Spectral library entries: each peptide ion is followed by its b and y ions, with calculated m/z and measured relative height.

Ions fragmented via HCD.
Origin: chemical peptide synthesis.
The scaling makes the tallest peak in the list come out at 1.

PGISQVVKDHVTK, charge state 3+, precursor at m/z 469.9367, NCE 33
- 147.11 (0.510) [y1]
- 155.08 (0.688) [b2]
- 248.16 (0.834) [y2]
- 268.17 (0.277) [b3]
- 300.16 (0.026) [y5 2+]
- 347.23 (0.150) [y3]
- 355.20 (0.198) [b4]
- 364.21 (0.082) [y6 2+]
- 413.74 (0.107) [y7 2+]
- 462.76 (0.093) [b9 2+]
- 463.28 (0.099) [y8 2+]
- 483.26 (0.527) [b5]
- 484.29 (0.323) [y4]
- 527.31 (0.079) [y9 2+]
- 531.29 (0.345) [b10 2+]
- 570.82 (0.556) [y10 2+]
- 580.82 (0.115) [b11 2+]
- 582.32 (0.422) [b6]
- 599.31 (0.321) [y5]
- 627.36 (0.160) [y11 2+]
- 631.35 (0.141) [b12 2+]
- 655.88 (1.000) [y12 2+]
- 681.39 (0.109) [b7]
- 727.41 (0.542) [y6]
- 826.48 (0.433) [y7]
- 925.55 (0.192) [y8]
- 1053.61 (0.027) [y9]
- 1140.64 (0.054) [y10]

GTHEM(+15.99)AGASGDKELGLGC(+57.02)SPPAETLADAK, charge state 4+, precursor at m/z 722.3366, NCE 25
- 147.11 (0.015) [y1]
- 159.08 (0.004) [b2]
- 218.15 (0.077) [y2]
- 296.14 (0.010) [b3]
- 309.68 (0.004) [y6 2+]
- 333.18 (0.014) [y3]
- 350.64 (0.006) [b7 2+]
- 386.16 (0.020) [b8 2+]
- 404.21 (0.019) [y4]
- 425.18 (0.009) [b4]
- 429.67 (0.020) [b9 2+]
- 458.18 (0.007) [b10 2+]
- 458.24 (0.044) [y9 2+]
- 506.77 (1.000) [y10 2+]
- 515.70 (0.004) [b11 2+]
- 517.30 (0.014) [y5]
- 524.24 (0.021) [b16 3+]
- 543.25 (0.052) [b17 3+]
- 550.29 (0.069) [y11 2+]
- 572.21 (0.013) [b5]
- 618.35 (0.033) [y6]
- 630.30 (0.015) [y12 2+]
- 643.25 (0.018) [b6]
- 644.27 (0.021) [b13 2+]
- 700.27 (0.011) [b7]
- 700.81 (0.059) [b14 2+]
- 729.32 (0.136) [b15 2+]
- 747.39 (0.038) [y7]
- 771.31 (0.042) [b8]
- 785.86 (0.134) [b16 2+]
- 814.37 (0.115) [b17 2+]
- 818.43 (0.042) [y8]
- 894.39 (0.069) [b18 2+]
- 915.48 (0.275) [y9]
- 937.90 (0.214) [b19 2+]
- 1012.53 (0.216) [y10]
- 1030.39 (0.011) [b11]
- 1099.56 (0.042) [y11]

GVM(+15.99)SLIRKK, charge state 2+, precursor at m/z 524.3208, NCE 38
- 147.11 (0.133) [y1]
- 157.10 (0.437) [b2]
- 275.21 (0.066) [y2]
- 304.13 (0.144) [b3]
- 329.24 (0.027) [y5 2+]
- 372.76 (0.081) [y6 2+]
- 391.16 (0.030) [b4]
- 431.31 (0.219) [y3]
- 446.28 (0.230) [y7 2+]
- 495.81 (0.025) [y8 2+]
- 544.39 (0.416) [y4]
- 657.48 (0.325) [y5]
- 744.51 (1.000) [y6]
- 773.43 (0.015) [b7]
- 891.54 (0.293) [y7]
- 901.53 (0.029) [b8]

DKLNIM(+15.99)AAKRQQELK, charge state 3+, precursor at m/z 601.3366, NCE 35
- 147.11 (1.000) [y1]
- 244.13 (0.454) [b2]
- 260.20 (0.442) [y2]
- 357.21 (0.238) [b3]
- 389.24 (0.058) [y3]
- 471.26 (0.114) [b4]
- 536.32 (0.074) [y9 2+]
- 609.83 (0.139) [y10 2+]
- 666.38 (0.148) [y11 2+]
- 723.40 (0.444) [y12 2+]
- 771.91 (0.151) [b13 2+]
- 779.94 (0.607) [y13 2+]
- 801.46 (0.087) [y6]
- 929.55 (0.094) [y7]
- 1000.59 (0.062) [y8]
- 1071.63 (0.076) [y9]

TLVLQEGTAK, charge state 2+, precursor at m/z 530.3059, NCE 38
- 147.11 (0.284) [y1]
- 215.14 (1.000) [b2]
- 218.15 (0.090) [y2]
- 314.21 (0.135) [b3]
- 319.20 (0.074) [y3]
- 376.22 (0.240) [y4]
- 505.26 (0.260) [y5]
- 633.32 (0.240) [y6]
- 746.40 (0.479) [y7]
- 845.47 (0.464) [y8]

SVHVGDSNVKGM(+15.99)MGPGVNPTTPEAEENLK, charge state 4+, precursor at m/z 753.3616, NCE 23
- 147.11 (0.025) [y1]
- 324.17 (0.119) [b3]
- 374.24 (0.021) [y3]
- 423.24 (0.096) [b4]
- 448.22 (0.018) [b9 2+]
- 465.23 (0.559) [y8 2+]
- 472.55 (0.048) [b14 3+]
- 480.26 (0.021) [b5]
- 503.28 (0.033) [y4]
- 504.90 (0.014) [b15 3+]
- 515.76 (0.121) [y9 2+]
- 523.91 (0.044) [b16 3+]
- 556.93 (0.016) [b17 3+]
- 594.95 (0.024) [b18 3+]
- 595.28 (0.074) [b6]
- 614.29 (0.054) [b12 2+]
- 614.81 (0.197) [y11 2+]
- 627.30 (0.036) [b19 3+]
- 632.33 (0.040) [y5]
- 660.98 (0.012) [b20 3+]
- 671.83 (0.037) [y12 2+]
- 679.81 (0.041) [b13 2+]
- 682.32 (0.012) [b7]
- 694.66 (0.020) [b21 3+]
- 703.36 (0.100) [y6]
- 708.32 (0.135) [b14 2+]
- 756.85 (0.017) [b15 2+]
- 785.36 (0.175) [b16 2+]
- 796.36 (0.017) [b8]
- 826.91 (0.022) [y16 2+]
- 832.40 (0.052) [y7]
- 834.90 (0.311) [b17 2+]
- 891.92 (0.673) [b18 2+]
- 892.43 (0.665) [y17 2+]
- 895.43 (0.072) [b9]
- 896.43 (0.029) [y26 3+]
- 929.46 (1.000) [y8]
- 990.97 (0.028) [b20 2+]
- 1023.52 (0.023) [b10]
- 1030.51 (0.252) [y9]
- 1041.49 (0.084) [b21 2+]
- 1131.55 (0.037) [y10]
- 1228.61 (0.097) [y11]
- 1358.62 (0.010) [b13]
- 1415.64 (0.013) [b14]

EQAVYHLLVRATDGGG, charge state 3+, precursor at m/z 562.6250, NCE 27
- 133.06 (0.288) [y2]
- 190.08 (0.054) [y3]
- 258.11 (0.097) [b2]
- 305.11 (0.025) [y4]
- 329.15 (0.023) [b3]
- 406.16 (0.009) [y5]
- 421.21 (0.015) [b7 2+]
- 477.19 (0.016) [y6]
- 527.29 (0.025) [b9 2+]
- 548.30 (0.271) [y11 2+]
- 629.83 (0.593) [y12 2+]
- 633.30 (0.098) [y7]
- 679.36 (0.339) [y13 2+]
- 691.38 (0.020) [b12 2+]
- 714.88 (1.000) [y14 2+]
- 732.36 (0.215) [y8]
- 748.90 (0.020) [b13 2+]
- 777.41 (0.025) [b14 2+]
- 778.91 (0.033) [y15 2+]
- 805.92 (0.025) [b15 2+]
- 845.45 (0.242) [y9]
- 958.53 (0.188) [y10]
- 1095.59 (0.035) [y11]